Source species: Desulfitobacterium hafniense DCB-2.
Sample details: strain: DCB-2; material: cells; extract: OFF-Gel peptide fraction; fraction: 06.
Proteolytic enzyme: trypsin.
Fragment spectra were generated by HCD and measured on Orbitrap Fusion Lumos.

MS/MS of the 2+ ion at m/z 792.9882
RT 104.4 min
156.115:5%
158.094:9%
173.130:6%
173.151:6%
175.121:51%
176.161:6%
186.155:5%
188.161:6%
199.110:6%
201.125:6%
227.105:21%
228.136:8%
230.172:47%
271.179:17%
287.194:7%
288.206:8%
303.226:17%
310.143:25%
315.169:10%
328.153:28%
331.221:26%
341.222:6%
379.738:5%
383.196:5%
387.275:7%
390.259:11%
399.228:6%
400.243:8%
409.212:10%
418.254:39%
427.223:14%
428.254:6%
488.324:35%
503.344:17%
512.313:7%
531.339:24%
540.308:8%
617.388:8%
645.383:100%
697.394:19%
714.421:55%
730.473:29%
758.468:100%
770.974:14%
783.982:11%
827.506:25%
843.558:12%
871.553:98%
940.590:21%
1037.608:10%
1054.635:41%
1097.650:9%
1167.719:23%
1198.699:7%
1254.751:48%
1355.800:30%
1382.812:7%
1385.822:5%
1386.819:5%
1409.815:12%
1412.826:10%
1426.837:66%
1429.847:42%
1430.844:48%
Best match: (tmt)-TSINLLPETVLR
Probability: 99%
PTMs: a TMT 6/10/11-plex tag on the N-terminus; Explained intensity: 78%; Cleavages seen: 10 of 11; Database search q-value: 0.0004; Measured neutral mass: 1583.962 Da
Fragment matches: 158.094: y1-NH3 | 173.130: internal-SI-CO | 175.121: y1 | 199.110: internal-PE-CO | 201.125: internal-SI | 227.105: internal-PE | 228.136: internal-IN | 230.172: tag ion | 271.179: y2-NH3 | 288.206: y2 | 303.226: a1 | 310.143: internal-PET-H2O | 315.169: internal-SIN | 328.153: internal-PET | 331.221: b1 | 341.222: internal-INL | 387.275: y3 | 390.259: a2 | 400.243: b2-H2O | 418.254: b2 | 427.223: internal-PETV | 428.254: internal-SINL | 488.324: y4 | 503.344: a3 | 531.339: b3 | 540.308: internal-PETVL | 617.388: a4 | 645.383: b4 | 697.394: y6-NH3 | 714.421: y6 | 730.473: a5 | 758.468: b5 | 783.982: prec-H2O++ | 827.506: y7 | 843.558: a6 | 871.553: b6 | 940.590: y8 | 1037.608: y9-NH3 | 1054.635: y9 | 1097.650: b8 | 1167.719: y10 | 1198.699: b9 | 1254.751: y11